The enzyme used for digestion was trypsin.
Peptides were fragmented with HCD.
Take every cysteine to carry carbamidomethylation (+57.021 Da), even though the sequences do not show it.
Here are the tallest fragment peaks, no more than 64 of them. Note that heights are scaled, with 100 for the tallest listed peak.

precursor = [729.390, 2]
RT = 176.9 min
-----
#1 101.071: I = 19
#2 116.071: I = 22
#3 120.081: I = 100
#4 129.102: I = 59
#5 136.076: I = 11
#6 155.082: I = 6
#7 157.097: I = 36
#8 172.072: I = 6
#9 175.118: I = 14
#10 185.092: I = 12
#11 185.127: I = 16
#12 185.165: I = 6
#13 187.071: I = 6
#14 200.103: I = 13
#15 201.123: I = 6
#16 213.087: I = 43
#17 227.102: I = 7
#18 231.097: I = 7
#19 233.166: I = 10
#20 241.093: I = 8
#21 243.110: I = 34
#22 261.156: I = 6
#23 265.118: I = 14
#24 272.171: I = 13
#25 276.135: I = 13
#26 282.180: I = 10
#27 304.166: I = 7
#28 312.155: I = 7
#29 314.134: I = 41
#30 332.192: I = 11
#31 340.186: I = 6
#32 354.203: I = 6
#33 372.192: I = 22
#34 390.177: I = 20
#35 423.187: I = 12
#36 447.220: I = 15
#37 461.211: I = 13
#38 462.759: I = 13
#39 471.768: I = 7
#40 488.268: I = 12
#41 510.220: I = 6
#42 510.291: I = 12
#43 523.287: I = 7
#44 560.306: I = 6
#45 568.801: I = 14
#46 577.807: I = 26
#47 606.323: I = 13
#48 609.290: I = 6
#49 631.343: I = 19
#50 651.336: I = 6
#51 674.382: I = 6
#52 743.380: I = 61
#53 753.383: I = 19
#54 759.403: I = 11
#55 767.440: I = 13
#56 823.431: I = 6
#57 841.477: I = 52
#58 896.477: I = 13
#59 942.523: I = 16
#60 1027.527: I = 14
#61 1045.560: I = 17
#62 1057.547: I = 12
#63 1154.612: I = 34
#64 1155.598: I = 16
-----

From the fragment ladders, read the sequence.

Precursor record: m/z 729.390 | charge 2+ | neutral mass 1456.765 Da.

y-ion ladder, read starting at the C-terminus, from H2O plus a proton (19.018):
y2 261.156: +242.138 = perhaps E + L/I, or K + N (order unknown)
y3 332.192: +71.036 = A
y4 447.220: +115.028 = D
y5 560.306: +113.086 = L/I
y6 631.343: +71.037 = A
y8 841.477: +210.134 = perhaps L/I + P (order unknown)
y9 942.523: +101.046 = T
y10 1057.547: +115.024 = D
y11 1154.612: +97.065 = P
Delta (MH+ - last y): 303.16 = perhaps F + R (order unknown)

b ladder from the N-terminus, baseline proton = 1.007:
b ion 157.097: +156.090 = perhaps R, or G + V (order unknown)
b ion 304.166: +147.069 = F

Combined: <156.090>FPDT<210.134>ALDA<242.138>. These steps give only the mass of each gap. Read L as L or I.

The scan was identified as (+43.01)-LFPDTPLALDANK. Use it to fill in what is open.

(+43.01)-L accounts for the 156.090 gap (calc. 156.090).
PL accounts for the 210.134 gap (calc. 210.137).
NK accounts for the 242.138 gap (calc. 242.138).
Total: 1456.756 Da calculated, 1456.765 Da from the precursor.

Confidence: 90%
Matched peaks:
imm(F): 120.081
a1: 129.102
b1: 157.097
internal PD-CO: 185.092
internal LA: 185.127
internal DA: 187.071
internal PD: 213.087
y2: 261.156
internal PLA: 282.180
b2: 304.166
internal PDT: 314.134
y3: 332.192
y4: 447.220
y9-H2O^2: 462.759
y9^2: 471.768
internal PLALD: 510.291
y5: 560.306
y11-H2O^2: 568.801
y11^2: 577.807
y6: 631.343
y12^2: 651.336
y8: 841.477
y9: 942.523
y10: 1057.547
y11: 1154.612